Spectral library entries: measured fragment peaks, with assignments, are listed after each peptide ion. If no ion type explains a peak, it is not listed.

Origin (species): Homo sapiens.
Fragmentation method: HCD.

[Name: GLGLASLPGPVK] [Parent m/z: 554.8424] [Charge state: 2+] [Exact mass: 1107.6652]
(129.103, 15) = y1-H2O|(130.087, 7) = y1-NH3|(143.119, 57) = a2|(147.114, 10) = y1|
(155.083, 4) = PG internal|(169.135, 10) = PV-CO internal|(171.114, 32) = b2|(197.130, 7) = PV internal|
(228.136, 43) = b3|(242.150, 2) = GLA internal|(254.151, 8) = GPV internal|(313.225, 17) = a4|
(323.210, 18) = b4-H2O|(325.225, 2) = y3-H2O|(341.223, 2) = b4|(343.235, 14) = y3|
(351.204, 20) = PGPV internal|(369.213, 3) = ASLP internal|(400.262, 13) = y4|(497.311, 100) = y5|
(610.395, 14) = y6|(697.429, 31) = y7|(748.444, 7) = b9-H2O|(750.451, 3) = y8-H2O|
(768.466, 67) = y8|(881.547, 3) = y9|(938.572, 20) = y10
Confidence in the match: 99%

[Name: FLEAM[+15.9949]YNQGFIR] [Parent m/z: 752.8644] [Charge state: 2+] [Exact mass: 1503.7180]
(102.055, 8) = imm. E|(120.081, 100) = imm. F|(136.075, 10) = imm. Y|(175.119, 23) = y1|
(215.138, 8) = LE-CO internal|(219.079, 3) = AM[+15.9949] internal|(225.125, 2) = LE-H2O internal|(233.164, 61) = a2|
(243.134, 11) = LE internal|(261.159, 24) = b2|(271.174, 2) = y2-NH3|(288.202, 6) = y2|
(314.171, 3) = LEA internal|(330.111, 8) = EAM[+15.9949]-H2O internal|(348.120, 3) = EAM[+15.9949] internal|(390.202, 6) = b3|
(435.271, 2) = y3|(475.267, 2) = y4-NH3|(492.292, 8) = y4|(603.324, 3) = y5-NH3|
(620.350, 6) = y5|(717.367, 3) = y6-NH3|(734.394, 16) = y6|(880.434, 2) = y7-NH3|
(897.458, 26) = y7|(980.494, 13) = y8-CH4SO|(1044.492, 3) = y8|(1051.532, 20) = y9-CH4SO|
(1115.526, 3) = y9|(1180.572, 23) = y10-CH4SO
Confidence in the match: 99%

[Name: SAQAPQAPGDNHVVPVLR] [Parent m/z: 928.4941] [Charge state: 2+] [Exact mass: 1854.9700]
(101.071, 61) = imm. Q|(110.071, 7) = imm. H|(159.076, 16) = b2|(175.118, 36) = y1|
(198.124, 5) = PQ-CO internal|(200.102, 25) = AQ internal|(226.119, 43) = PQ internal|(287.135, 57) = b3|
(297.156, 54) = QAP internal|(341.143, 5) = b4-NH3|(358.172, 34) = b4|(368.194, 8) = AQAP internal|
(455.226, 5) = b5|(484.324, 89) = y4|(583.389, 27) = y5|(601.835, 24) = y11²⁺|
(636.308, 5) = b7-H2O|(637.357, 8) = y12²⁺|(654.320, 19) = b7|(682.460, 8) = y6|
(692.863, 8) = y13-NH3²⁺|(749.909, 63) = y14²⁺|(785.426, 18) = y15²⁺|(819.511, 5) = y7|
(840.950, 5) = y16-NH3²⁺|(933.557, 26) = y8|(1202.664, 100) = y11|(1498.813, 46) = y14|
(1499.814, 50) = y14 isotope
Confidence in the match: 99%

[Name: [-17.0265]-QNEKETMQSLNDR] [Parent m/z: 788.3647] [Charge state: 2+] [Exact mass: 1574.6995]
(101.071, 7) = imm. Q|(102.056, 8) = imm. E|(112.088, 8) = imm. R-NH3|(175.120, 57) = y1|
(228.135, 12) = LN internal|(355.128, 8) = b3|(404.190, 11) = y3|(448.185, 12) = TMQS internal|
(517.271, 11) = y4|(594.254, 15) = b5-H2O|(604.310, 33) = y5|(611.303, 14) = y10²⁺|
(612.272, 23) = b5|(714.350, 10) = y6-H2O|(732.364, 31) = y6|(779.352, 14) = parent-H2O²⁺|
(779.850, 34) = parent-NH3²⁺|(863.403, 30) = y7|(964.456, 100) = y8|(1075.484, 8) = y9-H2O|
(1076.465, 9) = y9-NH3|(1093.500, 54) = y9
Confidence in the match: 99%

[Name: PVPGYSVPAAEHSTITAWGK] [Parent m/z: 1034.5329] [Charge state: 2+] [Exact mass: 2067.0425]
(110.071, 4) = imm. H|(129.103, 8) = y1-H2O|(136.076, 8) = imm. Y|(147.112, 4) = y1|
(155.081, 20) = PG internal|(159.092, 6) = imm. W|(169.133, 28) = a2|(197.128, 19) = b2|
(204.134, 15) = y2|(318.144, 33) = PGY internal|(390.213, 16) = y3|(405.176, 27) = PGYS internal|
(461.253, 8) = y4|(504.245, 27) = PGYSV internal|(514.263, 7) = b5|(562.299, 10) = y5|
(583.285, 5) = b6-H2O|(601.299, 8) = b6|(675.377, 5) = y6|(682.352, 7) = b7-H2O|
(684.847, 21) = y13²⁺|(697.339, 4) = b14²⁺|(700.361, 5) = b7|(776.421, 5) = y7|
(777.901, 2) = y15²⁺|(863.458, 10) = y8|(927.460, 3) = y18-H2O²⁺|(927.956, 4) = y18-NH3²⁺|
(936.466, 52) = y18²⁺|(961.469, 6) = b19²⁺|(1000.524, 13) = y9|(1129.553, 5) = y10|
(1200.595, 5) = y11|(1350.679, 7) = y13-H2O|(1368.688, 100) = y13|(1467.731, 6) = y14|
(1554.760, 4) = y15|(1555.772, 5) = y15 isotope|(1871.902, 5) = y18
Confidence in the match: 99%